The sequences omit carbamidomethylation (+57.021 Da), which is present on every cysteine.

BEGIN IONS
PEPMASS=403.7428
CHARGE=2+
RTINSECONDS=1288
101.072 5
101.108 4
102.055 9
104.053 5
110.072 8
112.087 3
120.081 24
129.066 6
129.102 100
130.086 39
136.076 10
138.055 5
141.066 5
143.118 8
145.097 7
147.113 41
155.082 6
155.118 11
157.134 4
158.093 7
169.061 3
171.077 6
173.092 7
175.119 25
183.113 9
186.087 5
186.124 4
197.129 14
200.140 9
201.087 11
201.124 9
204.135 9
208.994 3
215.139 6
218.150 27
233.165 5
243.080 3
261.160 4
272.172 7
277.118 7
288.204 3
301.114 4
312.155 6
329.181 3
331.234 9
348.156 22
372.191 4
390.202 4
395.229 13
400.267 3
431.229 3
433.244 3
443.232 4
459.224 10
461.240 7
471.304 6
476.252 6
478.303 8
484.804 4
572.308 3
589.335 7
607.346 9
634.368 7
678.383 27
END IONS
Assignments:
y1 147.113
y2 218.150
y3 331.234
y4 478.303
y5 607.346
y6 678.383
b2 200.140
b3 329.181
b4 476.252
b5 589.335
y1-H2O 129.102
y1-NH3 130.086
y2-NH3 201.124
b2-NH3 183.113
b3-NH3 312.155
b4-NH3 459.224
b5-NH3 572.308
a1 101.108
prec-NH3++ 395.229
int. AE-CO 173.092
int. AE 201.087
int. FL-CO 233.165
int. FL 261.160
int. EF 277.118
int. AEF 348.156
int. EFL-H2O 372.191
int. EFL 390.202
int. AEFL 461.240
imm(E) 102.055
imm(F) 120.081
Putative peptide: KAEFLAK
Confidence: 0.99
Other contenders: n/a
Bonds covered: 6 of 6; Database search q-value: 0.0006; Order not shown by the fragments: none

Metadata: In terms of species, the sample is from Macrostomum lignano. The study identifies the proteins behind temporary adhesion in the flatworm Macrostomum lignano. Adhesive footprints from intact and tail-amputated worms, deglycosylated tail tissue, and lectin PNA pull-downs with blocked-lectin controls were analysed by LC-MS/MS after digestion with different proteases. Sample conditions: strain: DV1. Proteolysis: trypsin. Acquisition details: instrument Q Exactive, fragmentation HCD.